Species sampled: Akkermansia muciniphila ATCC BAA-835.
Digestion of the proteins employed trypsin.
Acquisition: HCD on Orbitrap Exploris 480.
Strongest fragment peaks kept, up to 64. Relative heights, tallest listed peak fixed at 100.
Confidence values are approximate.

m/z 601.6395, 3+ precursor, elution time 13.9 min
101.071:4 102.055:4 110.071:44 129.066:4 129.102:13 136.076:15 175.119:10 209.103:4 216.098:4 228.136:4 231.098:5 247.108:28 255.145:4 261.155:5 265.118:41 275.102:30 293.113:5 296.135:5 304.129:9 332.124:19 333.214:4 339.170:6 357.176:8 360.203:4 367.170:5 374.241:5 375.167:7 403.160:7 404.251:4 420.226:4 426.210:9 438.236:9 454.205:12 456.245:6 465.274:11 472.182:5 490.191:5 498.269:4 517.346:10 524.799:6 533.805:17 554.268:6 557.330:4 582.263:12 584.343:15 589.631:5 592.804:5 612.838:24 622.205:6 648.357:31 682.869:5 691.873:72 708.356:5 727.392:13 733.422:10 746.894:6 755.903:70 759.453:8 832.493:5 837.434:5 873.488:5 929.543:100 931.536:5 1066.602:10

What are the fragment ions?
y1 +R 175.12 | y4 +TLK 517.35 | y6 +TD 733.42 | y7 +V 832.49 | y8 +P 929.54 | y8^2 465.27 | y9 +H 1066.60 | y9^2 533.81 | y11^2 +SA 612.84 | y12^2 +A 648.36 | y13^2 +S 691.87 | y14^2 +A 727.39 | y15^2 +G 755.90 | y16^2 +Y 837.43 | b2 +EY 293.11 | y9-H2O^2 524.80 | y13-H2O^2 682.87 | y15-H2O^2 746.89 | b2-H2O 275.10 | b3-H2O 332.12 | b4-H2O 403.16 | b5-H2O 490.19 | a1 102.06 | a2 265.12 | GA-CO internal 101.07 | GA internal 129.07 | AH internal 209.10 | GAS internal 216.10 | SAH internal 296.14 | ASAH internal 367.17 | imm. H 110.07 | imm. Y 136.08

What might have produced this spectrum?
- EYGASASAHPVTDTLKR (prob. 0.99)

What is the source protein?
2-C-methyl-D-erythritol 4-phosphate cytidylyltransferase (Amuc_0068, B2ULC4), residues 122 to 138.

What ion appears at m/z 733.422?
m/z 733.422 is assigned as y6, that is, the last 6 residues (TDTLKR), charge 1+.

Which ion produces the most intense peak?
m/z 929.543 is labelled y8, which refers to the last 8 residues (PVTDTLKR), charge 1+.

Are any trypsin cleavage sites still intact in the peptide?
Yes, 1; the enzyme did not cut after K16.